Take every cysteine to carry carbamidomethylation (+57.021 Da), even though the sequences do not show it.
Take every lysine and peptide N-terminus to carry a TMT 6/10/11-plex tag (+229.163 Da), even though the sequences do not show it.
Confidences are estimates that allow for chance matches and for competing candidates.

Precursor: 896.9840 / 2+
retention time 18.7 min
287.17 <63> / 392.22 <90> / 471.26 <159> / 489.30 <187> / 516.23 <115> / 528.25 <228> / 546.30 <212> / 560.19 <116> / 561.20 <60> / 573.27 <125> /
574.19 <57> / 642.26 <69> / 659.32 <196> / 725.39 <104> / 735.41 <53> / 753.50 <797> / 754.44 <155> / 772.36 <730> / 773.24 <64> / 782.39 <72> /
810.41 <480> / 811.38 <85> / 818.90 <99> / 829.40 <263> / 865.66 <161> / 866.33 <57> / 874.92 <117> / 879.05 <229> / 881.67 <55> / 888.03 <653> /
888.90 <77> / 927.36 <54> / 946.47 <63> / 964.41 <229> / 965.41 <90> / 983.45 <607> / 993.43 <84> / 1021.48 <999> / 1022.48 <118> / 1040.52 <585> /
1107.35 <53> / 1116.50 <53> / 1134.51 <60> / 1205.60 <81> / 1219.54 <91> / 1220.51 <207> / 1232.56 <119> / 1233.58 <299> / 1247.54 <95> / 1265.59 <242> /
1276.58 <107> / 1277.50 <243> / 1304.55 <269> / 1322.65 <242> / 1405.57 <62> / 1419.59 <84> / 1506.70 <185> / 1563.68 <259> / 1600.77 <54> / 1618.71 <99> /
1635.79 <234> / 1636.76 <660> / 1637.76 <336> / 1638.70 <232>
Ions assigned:
- y2+ +P[Oxidation]K, 489.30
- y3+ +G, 546.30
- y4+ +P[Oxidation], 659.32
- y5+ +P[Oxidation], 772.36
- y6+ +G, 829.40
- y8+ +PG, 983.45
- y9+ +G, 1040.52
- y11+ +PQ, 1265.59
- y12+ +G, 1322.65
- y14+ +PS, 1506.70
- b1+ +G, 287.17
- b3+ +PS, 471.26
- b4+ +G, 528.25
- b6+ +PQ, 753.50
- b7+ +G, 810.41
- b9+ +PG, 964.41
- b10+ +G, 1021.48
- b11+ +P[Oxidation], 1134.51
- b12+ +P[Oxidation], 1247.54
- b13+ +G, 1304.55
- y4-NH3+, 642.26
- b6-H2O+, 735.41
- b9-H2O+, 946.47
- b11-H2O+, 1116.50
- a6+, 725.39
- a7+, 782.39
- a12+, 1219.54
- a13+, 1276.58
- parent-H2O++, 888.03
- b6+ isotope, 754.44
- y5+ isotope, 773.24
- b9+ isotope, 965.41
- b10+ isotope, 1022.48
Suggested sequence: GPSGPQGPGGP[Oxidation]P[Oxidation]GP[Oxidation]K - very likely, 90%
PTMs: oxidation on P11, oxidation on P12 and oxidation on P14
Chemical formula: C72[13C]8H127N19[15N]2O25
Precursor error: +0.7 ppm
Matched intensity: 65%
Bond coverage: 10 of 14
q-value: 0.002
Source protein: Collagen alpha-1(I) chain (COL1A1, P02452)
Protein's organism: Homo sapiens

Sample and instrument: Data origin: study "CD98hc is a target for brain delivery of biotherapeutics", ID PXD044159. This sample is of Homo sapiens origin. Protease for the digest: trypsin. Instrument and fragmentation method: Orbitrap Fusion, CID. Low-resolution MS/MS; allow 0.5 m/z on fragment masses.